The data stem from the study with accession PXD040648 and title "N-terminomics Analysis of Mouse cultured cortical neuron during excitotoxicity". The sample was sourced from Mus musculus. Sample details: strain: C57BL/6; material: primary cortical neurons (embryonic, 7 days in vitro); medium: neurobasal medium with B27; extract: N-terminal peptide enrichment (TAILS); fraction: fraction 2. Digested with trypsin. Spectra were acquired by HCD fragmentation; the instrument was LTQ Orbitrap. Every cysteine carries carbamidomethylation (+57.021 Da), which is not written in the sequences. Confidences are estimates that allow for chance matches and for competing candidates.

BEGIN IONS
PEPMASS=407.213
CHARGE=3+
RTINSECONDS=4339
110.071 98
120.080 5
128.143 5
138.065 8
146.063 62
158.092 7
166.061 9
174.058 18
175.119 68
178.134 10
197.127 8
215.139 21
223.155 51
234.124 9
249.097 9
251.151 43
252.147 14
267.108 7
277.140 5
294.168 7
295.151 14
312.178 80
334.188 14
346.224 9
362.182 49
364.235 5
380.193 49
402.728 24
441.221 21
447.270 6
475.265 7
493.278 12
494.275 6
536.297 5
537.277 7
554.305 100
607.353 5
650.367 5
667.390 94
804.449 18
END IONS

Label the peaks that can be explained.
175.119 is y1, 312.178 is y2, 441.221 is y3, 554.305 is y4, 667.390 is y5, 804.449 is y6, 402.728 is y6²⁺, 174.058 is b1, 158.092 is y1-NH3, 294.168 is y2-H2O, 295.151 is y2-NH3, 536.297 is y4-H2O, 537.277 is y4-NH3, 650.367 is y5-NH3, 146.063 is a1, 223.155 is internal LH-CO, 249.097 is internal EH-H2O, 251.151 is internal LH, 267.108 is internal EH, 362.182 is internal ELH-H2O, 364.235 is internal LHI, 380.193 is internal ELH, 493.278 is internal ELHI, 110.071 is imm(H)

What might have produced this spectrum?
[+42.0106]-MELHILEHR (0.99)

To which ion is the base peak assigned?
Assignment for m/z 554.305: y4, i.e. the last 4 residues (LEHR), charge 1+.

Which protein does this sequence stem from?
Cytosolic arginine sensor for mTORC1 subunit 1 (Castor1, Q9CWQ8), residues 1 to 9 (shared; other genes: 1).

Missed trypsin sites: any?
Zero missed sites.

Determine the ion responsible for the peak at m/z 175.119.
The identity of the m/z 175.119 peak is y1: the last residue (R), charge 1+.